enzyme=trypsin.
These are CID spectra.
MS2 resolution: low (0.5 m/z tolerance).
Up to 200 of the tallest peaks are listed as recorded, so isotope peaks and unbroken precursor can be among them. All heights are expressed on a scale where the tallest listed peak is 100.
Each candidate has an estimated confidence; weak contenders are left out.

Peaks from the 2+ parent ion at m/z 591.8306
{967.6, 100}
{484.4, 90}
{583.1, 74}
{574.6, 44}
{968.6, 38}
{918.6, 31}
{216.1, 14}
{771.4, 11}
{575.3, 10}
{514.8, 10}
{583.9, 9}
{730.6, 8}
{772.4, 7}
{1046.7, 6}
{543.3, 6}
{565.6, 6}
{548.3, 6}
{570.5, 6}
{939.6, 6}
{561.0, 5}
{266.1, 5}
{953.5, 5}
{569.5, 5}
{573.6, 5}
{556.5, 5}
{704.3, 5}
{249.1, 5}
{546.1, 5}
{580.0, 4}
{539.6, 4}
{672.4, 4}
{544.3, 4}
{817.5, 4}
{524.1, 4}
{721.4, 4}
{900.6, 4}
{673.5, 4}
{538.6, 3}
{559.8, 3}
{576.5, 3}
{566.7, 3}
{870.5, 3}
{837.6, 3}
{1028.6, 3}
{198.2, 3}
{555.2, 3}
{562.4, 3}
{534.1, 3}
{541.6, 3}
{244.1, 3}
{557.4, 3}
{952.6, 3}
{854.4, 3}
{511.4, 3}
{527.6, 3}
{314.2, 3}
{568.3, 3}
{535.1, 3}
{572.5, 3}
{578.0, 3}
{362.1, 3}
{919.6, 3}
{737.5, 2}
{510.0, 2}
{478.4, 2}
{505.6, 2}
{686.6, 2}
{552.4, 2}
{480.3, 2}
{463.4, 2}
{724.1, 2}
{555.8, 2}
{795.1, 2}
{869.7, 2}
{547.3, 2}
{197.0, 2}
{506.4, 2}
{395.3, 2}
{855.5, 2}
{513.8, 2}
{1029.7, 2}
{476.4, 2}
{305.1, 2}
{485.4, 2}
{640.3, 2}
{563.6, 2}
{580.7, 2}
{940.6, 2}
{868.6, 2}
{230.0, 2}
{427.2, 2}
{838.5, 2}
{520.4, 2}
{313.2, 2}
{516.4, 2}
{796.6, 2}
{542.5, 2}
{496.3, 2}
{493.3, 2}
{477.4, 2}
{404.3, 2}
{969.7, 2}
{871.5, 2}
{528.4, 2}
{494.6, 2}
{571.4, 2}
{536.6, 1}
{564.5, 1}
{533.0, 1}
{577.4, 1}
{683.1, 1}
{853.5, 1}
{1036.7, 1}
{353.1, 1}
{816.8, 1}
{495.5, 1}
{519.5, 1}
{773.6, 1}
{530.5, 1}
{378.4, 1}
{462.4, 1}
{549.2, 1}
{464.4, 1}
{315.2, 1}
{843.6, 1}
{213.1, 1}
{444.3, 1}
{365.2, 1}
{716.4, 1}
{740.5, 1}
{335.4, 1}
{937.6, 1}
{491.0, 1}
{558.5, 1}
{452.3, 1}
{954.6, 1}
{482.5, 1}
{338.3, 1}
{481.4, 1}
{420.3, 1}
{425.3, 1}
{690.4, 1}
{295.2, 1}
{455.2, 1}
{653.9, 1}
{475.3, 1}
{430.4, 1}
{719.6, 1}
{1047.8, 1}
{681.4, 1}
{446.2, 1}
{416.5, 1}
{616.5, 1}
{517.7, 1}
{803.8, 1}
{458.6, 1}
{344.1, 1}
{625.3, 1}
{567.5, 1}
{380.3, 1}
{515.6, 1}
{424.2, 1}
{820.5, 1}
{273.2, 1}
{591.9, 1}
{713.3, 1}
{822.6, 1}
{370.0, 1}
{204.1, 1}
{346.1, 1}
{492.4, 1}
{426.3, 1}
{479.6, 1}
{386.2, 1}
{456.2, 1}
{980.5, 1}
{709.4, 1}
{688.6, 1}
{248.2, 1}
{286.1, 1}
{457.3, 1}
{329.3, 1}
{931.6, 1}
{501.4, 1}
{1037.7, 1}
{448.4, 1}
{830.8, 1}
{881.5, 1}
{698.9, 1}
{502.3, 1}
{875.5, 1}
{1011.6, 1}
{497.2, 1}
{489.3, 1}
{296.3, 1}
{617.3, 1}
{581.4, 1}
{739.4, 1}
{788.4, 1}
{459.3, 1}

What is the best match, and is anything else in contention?
SKPVVEPMAPK (99%)

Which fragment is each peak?
b2-H2O 198.2, b2 216.1, y2 244.1, b4-NH3 395.3, y9²⁺ 484.4, y5 543.3, prec-H2O²⁺ 583.1, b6 640.3, y6 672.4, y7 771.4, y7 isotope 772.4, y8 870.5, y8 isotope 871.5, b9 939.6, b9 isotope 940.6, y9 967.6, y9 isotope 968.6